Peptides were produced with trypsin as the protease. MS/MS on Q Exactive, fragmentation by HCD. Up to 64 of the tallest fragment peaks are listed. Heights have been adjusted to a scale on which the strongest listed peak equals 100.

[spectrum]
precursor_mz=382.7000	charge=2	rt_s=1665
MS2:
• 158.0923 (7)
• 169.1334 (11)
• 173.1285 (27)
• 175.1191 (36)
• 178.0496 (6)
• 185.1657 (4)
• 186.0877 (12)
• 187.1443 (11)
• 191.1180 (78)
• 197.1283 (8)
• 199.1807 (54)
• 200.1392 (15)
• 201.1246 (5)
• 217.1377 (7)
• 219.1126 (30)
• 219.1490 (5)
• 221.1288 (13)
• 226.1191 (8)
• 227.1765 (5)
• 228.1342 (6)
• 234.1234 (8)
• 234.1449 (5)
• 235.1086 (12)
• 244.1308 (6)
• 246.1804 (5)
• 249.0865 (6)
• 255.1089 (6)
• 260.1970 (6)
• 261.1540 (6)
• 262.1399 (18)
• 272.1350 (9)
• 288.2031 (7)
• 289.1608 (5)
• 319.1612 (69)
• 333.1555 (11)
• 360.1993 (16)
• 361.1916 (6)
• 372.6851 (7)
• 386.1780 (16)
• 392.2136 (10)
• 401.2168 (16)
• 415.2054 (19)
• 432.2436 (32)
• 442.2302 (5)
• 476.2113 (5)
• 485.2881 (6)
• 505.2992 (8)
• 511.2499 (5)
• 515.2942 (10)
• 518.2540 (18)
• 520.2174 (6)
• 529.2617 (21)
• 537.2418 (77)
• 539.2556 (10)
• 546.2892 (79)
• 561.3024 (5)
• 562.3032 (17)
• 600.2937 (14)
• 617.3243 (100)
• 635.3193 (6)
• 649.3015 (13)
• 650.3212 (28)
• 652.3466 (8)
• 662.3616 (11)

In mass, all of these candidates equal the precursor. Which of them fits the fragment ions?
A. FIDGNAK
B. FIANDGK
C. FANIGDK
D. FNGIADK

C, sequence FANIGDK. Matched b and y fragment ions: 1 for A, 2 for B, 7 for C and 2 for D.

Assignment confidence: 0.99
Matched peaks:
ion	m/z
y2	262.14
y3	319.16
y4	432.24
y5	546.29
y6	617.32
b2	219.11
b3	333.16
y2-H2O	244.13
y5-NH3	529.26
y6-NH3	600.29
a2	191.12
int. AN-CO	158.09
int. AN	186.09
int. NI-CO	200.14
int. NI	228.13